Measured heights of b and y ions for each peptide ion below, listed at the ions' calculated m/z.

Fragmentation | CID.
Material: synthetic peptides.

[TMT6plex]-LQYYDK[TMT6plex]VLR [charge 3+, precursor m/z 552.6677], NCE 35
175.119 → 160 <y1>
288.203 → 20 <y2>
343.254 → 110 <b1>
372.768 → 730 <y4++>
387.271 → 30 <y3>
430.282 → 60 <y5++>
471.313 → 170 <b2>
511.813 → 40 <y6++>
593.345 → 100 <y7++>
634.376 → 180 <b3>
635.366 → 610 <b6++>
657.374 → 180 <y8++>
684.900 → 790 <b7++>
741.442 → 1000 <b8++>
744.529 → 50 <y4>
797.440 → 40 <b4>
859.556 → 10 <y5>
912.466 → 410 <b5>
1022.620 → 10 <y6>
1185.683 → 10 <y7>

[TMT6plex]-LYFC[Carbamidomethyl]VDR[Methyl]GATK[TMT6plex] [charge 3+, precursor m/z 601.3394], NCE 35
188.642 → 10 <y1++>
343.254 → 130 <b1>
376.276 → 140 <y1>
388.253 → 1000 <y5++>
445.766 → 40 <y6++>
477.323 → 200 <y2>
495.301 → 60 <y7++>
506.318 → 150 <b2>
548.361 → 160 <y3>
575.316 → 60 <y8++>
605.382 → 150 <y4>
627.829 → 30 <b8++>
648.850 → 210 <y9++>
653.386 → 140 <b3>
663.347 → 30 <b9++>
713.871 → 60 <b10++>
730.382 → 730 <y10++>
775.499 → 40 <y5>
813.417 → 240 <b4>
912.485 → 110 <b5>
1027.512 → 470 <b6>

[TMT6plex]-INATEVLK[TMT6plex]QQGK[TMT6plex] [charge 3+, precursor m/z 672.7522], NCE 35
343.254 → 159 <b1>
376.276 → 91 <y1>
433.297 → 295 <y2>
457.297 → 159 <b2>
523.840 → 227 <y5++>
528.334 → 114 <b3>
561.356 → 227 <y3>
580.382 → 159 <y6++>
629.382 → 91 <b4>
629.916 → 432 <y7++>
664.421 → 386 <b8++>
689.414 → 250 <y4>
694.437 → 91 <y8++>
728.450 → 409 <b9++>
744.961 → 295 <y9++>
758.425 → 273 <b5>
780.480 → 250 <y10++>
792.480 → 341 <b10++>
820.990 → 91 <b11++>
837.501 → 1000 <y11++>
857.493 → 182 <b6>
970.577 → 114 <b7>
1046.672 → 91 <y5>
1159.756 → 45 <y6>

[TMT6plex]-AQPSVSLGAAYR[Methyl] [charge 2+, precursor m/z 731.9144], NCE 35
301.207 → 300 <b1>
352.198 → 10 <y2>
423.235 → 10 <y3>
429.266 → 670 <b2>
494.272 → 20 <y4>
526.319 → 10 <b3>
551.294 → 90 <y5>
613.351 → 90 <b4>
664.378 → 50 <y6>
712.419 → 140 <b5>
751.410 → 130 <y7>
799.451 → 70 <b6>
850.478 → 40 <y8>
912.535 → 60 <b7>
937.510 → 50 <y9>
969.557 → 50 <b8>
1034.563 → 1000 <y10>
1040.594 → 110 <b9>
1111.631 → 160 <b10>
1162.621 → 200 <y11>
1274.694 → 160 <b11>

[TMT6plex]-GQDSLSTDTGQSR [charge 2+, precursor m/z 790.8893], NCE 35
287.192 → 20 <b1>
530.277 → 40 <b3>
548.279 → 1000 <y5>
617.309 → 80 <b4>
663.306 → 30 <y6>
730.393 → 130 <b5>
764.353 → 40 <y7>
817.425 → 60 <b6>
851.385 → 80 <y8>
918.473 → 30 <b7>
964.469 → 40 <y9>
1033.500 → 910 <b8>
1051.501 → 570 <y10>
1134.548 → 40 <b9>
1166.528 → 40 <y11>
1191.569 → 30 <b10>
1294.587 → 10 <y12>
1319.628 → 40 <b11>
1406.660 → 40 <b12>

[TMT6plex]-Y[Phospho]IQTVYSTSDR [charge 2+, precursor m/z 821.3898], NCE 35
290.146 → 30 <y2>
377.178 → 130 <y3>
473.200 → 400 <b1>
478.226 → 240 <y4>
565.258 → 530 <y5>
585.293 → 10 <y10++>
586.284 → 220 <b2>
714.343 → 390 <b3>
728.321 → 1000 <y6>
827.389 → 120 <y7>
914.459 → 380 <b5>
928.437 → 420 <y8>
1056.496 → 240 <y9>
1077.522 → 710 <b6>
1164.554 → 40 <b7>
1169.580 → 440 <y10>
1265.602 → 10 <b8>
1352.634 → 20 <b9>
1467.661 → 810 <b10>

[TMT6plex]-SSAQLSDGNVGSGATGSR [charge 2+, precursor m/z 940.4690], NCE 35
317.202 → 10 <b1>
404.234 → 50 <b2>
475.271 → 80 <b3>
548.279 → 20 <y6>
603.330 → 190 <b4>
635.311 → 20 <y7>
639.308 → 20 <y14++>
692.332 → 100 <y8>
703.337 → 10 <y15++>
716.414 → 150 <b5>
791.401 → 90 <y9>
803.446 → 110 <b6>
905.444 → 30 <y10>
918.473 → 840 <b7>
962.465 → 1000 <y11>
975.494 → 40 <b8>
1077.492 → 80 <y12>
1089.537 → 140 <b9>
1164.524 → 200 <y13>
1188.606 → 170 <b10>
1245.627 → 70 <b11>
1277.608 → 90 <y14>
1332.659 → 50 <b12>
1405.667 → 60 <y15>
1460.718 → 40 <b14>
1476.704 → 50 <y16>
1563.736 → 40 <y17>
1618.787 → 20 <b16>
1705.819 → 60 <b17>

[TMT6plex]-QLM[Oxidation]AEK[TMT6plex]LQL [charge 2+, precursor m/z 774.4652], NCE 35
260.160 → 10 <y2>
358.229 → 380 <b1>
471.313 → 280 <b2>
588.347 → 320 <b6++>
618.348 → 150 <b3>
644.889 → 560 <b7++>
689.385 → 60 <b4>
708.918 → 1000 <b8++>
730.502 → 360 <y4>
818.428 → 200 <b5>
859.545 → 130 <y5>
930.582 → 300 <y6>
1077.618 → 160 <y7>
1175.686 → 30 <b6>
1190.702 → 200 <y8>
1288.770 → 20 <b7>